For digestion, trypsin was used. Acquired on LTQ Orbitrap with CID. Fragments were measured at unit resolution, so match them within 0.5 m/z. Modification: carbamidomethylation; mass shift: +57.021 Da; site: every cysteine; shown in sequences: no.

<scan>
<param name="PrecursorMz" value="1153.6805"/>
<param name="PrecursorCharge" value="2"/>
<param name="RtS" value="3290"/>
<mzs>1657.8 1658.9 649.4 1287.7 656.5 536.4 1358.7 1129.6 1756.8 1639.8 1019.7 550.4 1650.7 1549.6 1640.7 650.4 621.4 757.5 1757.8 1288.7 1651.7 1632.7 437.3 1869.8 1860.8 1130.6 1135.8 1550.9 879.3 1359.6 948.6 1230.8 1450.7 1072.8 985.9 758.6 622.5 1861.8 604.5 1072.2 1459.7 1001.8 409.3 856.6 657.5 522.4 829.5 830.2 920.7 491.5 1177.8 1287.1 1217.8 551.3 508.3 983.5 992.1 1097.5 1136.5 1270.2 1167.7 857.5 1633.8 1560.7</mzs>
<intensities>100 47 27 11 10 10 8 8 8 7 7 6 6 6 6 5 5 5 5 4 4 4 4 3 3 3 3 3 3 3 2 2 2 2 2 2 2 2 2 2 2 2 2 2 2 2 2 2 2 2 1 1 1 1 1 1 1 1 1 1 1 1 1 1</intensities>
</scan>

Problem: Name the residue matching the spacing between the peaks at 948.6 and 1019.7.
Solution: The spacing of 71.1 matches alanine (A), whose residue mass is 71.0.

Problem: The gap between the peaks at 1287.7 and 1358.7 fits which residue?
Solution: Spacing 71.0 -> alanine (A), residue mass 71.0.

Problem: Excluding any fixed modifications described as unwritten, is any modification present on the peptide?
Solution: None to report.

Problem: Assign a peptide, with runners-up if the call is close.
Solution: {"LPLLLVPTTAGTGSEVTPISIVK": "99%"}

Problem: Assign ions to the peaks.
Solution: 1657.8 (y17), 1658.9 (y17 iso1), 649.4 (b6), 1287.7 (y13), 656.5 (y6), 1358.7 (y14), 1129.6 (y11), 1756.8 (y18), 1639.8 (y17-H2O), 1019.7 (b10), 550.4 (b5), 1650.7 (b17), 1549.6 (b16), 1640.7 (y17-H2O iso1), 650.4 (b6 iso1), 621.4 (a6), 757.5 (y7), 1757.8 (y18 iso1), 1288.7 (y13 iso1), 1651.7 (b17 iso1), 437.3 (b4), 1869.8 (y19), 1860.8 (b19), 1130.6 (y11 iso1), 1359.6 (y14 iso1), 948.6 (b9), 1230.8 (y12), 1450.7 (b15), 1072.8 (y10), 758.6 (y7 iso1), 1861.8 (b19 iso1), 657.5 (y6 iso1), 551.3 (b5 iso1)

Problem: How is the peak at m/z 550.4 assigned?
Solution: At m/z 550.4 the ion is b5, which denotes the first 5 residues (LPLLL), charge 1+.

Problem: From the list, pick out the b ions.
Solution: b4, b5, b6, b9, b10, b15, b16, b17 and b19.

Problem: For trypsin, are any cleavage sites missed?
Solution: The peptide contains none.

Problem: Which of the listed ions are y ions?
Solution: y6, y7, y10, y11, y12, y13, y14, y17, y18 and y19.